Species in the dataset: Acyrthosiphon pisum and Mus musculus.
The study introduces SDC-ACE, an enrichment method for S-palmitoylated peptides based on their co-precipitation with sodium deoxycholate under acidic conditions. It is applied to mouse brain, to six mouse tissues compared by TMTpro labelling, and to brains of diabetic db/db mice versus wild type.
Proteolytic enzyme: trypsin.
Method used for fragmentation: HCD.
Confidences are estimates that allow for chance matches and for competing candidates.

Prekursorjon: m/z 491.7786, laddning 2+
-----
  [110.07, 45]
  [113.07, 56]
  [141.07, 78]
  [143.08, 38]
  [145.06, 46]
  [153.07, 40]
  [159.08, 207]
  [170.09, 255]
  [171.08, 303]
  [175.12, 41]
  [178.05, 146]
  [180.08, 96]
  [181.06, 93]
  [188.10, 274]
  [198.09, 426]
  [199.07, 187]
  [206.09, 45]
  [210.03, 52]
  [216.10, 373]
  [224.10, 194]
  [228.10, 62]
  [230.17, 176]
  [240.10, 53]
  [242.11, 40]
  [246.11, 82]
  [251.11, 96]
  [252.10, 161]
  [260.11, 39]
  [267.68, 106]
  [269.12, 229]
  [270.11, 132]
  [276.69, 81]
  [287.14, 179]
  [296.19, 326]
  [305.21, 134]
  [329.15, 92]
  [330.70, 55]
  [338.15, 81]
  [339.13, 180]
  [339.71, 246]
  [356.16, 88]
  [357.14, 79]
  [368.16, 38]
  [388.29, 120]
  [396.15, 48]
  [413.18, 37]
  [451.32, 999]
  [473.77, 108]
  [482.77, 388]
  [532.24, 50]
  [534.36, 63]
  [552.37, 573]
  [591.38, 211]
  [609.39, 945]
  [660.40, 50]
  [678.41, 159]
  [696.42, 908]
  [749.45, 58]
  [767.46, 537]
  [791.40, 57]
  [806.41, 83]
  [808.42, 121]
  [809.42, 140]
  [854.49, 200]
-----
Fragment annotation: 451.32 y1; 552.37 y2; 609.39 y3; 696.42 y4; 767.46 y5; 854.49 y6; 216.10 b2; 287.14 b3; 532.24 b6; 534.36 y2-H2O; 591.38 y3-H2O; 678.41 y4-H2O; 339.71 y4-H2O 2+; 749.45 y5-H2O; 198.09 b2-H2O; 199.07 b2-NH3; 269.12 b3-H2O; 270.11 b3-NH3; 356.16 b4-H2O; 357.14 b4-NH3; 413.18 b5-H2O; 188.10 a2; 482.77 precursor-H2O 2+; 141.07 internal SA-H2O; 145.06 internal SG; 159.08 internal SA; 228.10 internal SAS-H2O; 246.11 internal SAS; 305.21 cleaved tag
First choice: QSASGTK(tmtpro) (very strong, 99%)
Elemental formula: C34[13C]7H72N10[15N]2O15
Theoretical neutral mass: 981.5416 Da
Error: +1.1 ppm
Share of listed intensity explained: 69%
Bonds covered: 6 of 6
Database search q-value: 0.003